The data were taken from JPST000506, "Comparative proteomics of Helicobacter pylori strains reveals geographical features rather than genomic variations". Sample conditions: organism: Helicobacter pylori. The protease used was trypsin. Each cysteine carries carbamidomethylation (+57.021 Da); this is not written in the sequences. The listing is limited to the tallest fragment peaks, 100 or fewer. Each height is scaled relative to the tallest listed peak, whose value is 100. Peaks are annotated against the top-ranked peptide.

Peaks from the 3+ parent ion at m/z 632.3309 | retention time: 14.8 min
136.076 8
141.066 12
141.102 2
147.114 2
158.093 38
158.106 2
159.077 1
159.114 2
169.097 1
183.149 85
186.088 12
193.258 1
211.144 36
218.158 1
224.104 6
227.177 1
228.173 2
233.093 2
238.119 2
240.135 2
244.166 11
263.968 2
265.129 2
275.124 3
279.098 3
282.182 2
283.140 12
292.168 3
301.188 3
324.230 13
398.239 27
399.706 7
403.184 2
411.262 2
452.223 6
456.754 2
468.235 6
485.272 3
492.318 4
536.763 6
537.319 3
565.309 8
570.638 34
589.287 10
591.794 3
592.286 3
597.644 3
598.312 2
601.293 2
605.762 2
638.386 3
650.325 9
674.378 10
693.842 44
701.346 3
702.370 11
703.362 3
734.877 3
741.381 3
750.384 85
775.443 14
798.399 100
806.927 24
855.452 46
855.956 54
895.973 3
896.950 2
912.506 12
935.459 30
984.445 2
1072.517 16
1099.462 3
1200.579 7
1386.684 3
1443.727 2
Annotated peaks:
- 141.10: int AP-CO
- 147.11: y1+
- 158.09: a2+
- 169.10: int AP
- 183.15: int PI-CO
- 186.09: b2+
- 211.14: int PI
- 227.18: int II
- 244.17: y2+
- 265.13: b3-H2O+
- 275.12: int HH
- 282.18: int API
- 283.14: b3+
- 301.19: y3+
- 324.23: int PII
- 398.24: y4+
- 399.71: y8++
- 403.18: int QHH
- 411.26: int PIIS
- 452.22: int SVQH
- 468.24: y9++
- 485.27: y5+
- 536.76: y10++
- 570.64: y16+++
- 638.39: int PIISVQ
- 650.33: y12++
- 693.84: y13++
- 701.35: y7+
- 741.38: y14-H2O++
- 750.38: y14++
- 798.40: y8+
- 806.93: y15++
- 855.45: y16++
- 855.96: y16++ M+1
- 935.46: y9+
- 1072.52: y10+
- 1200.58: y11+
- 1386.68: y13+
Best hit: NAPIISVQHHPESSPGPK
Probability: 0.99
Mods: none
Formula: C83H131N25O26
Precursor mass error: +0.6 ppm
Explained intensity: 83%
Protein match: Carbamoyl phosphate synthase small chain (carA, O25835)
Protein positions: 342-359
Measured neutral mass: 1893.971 Da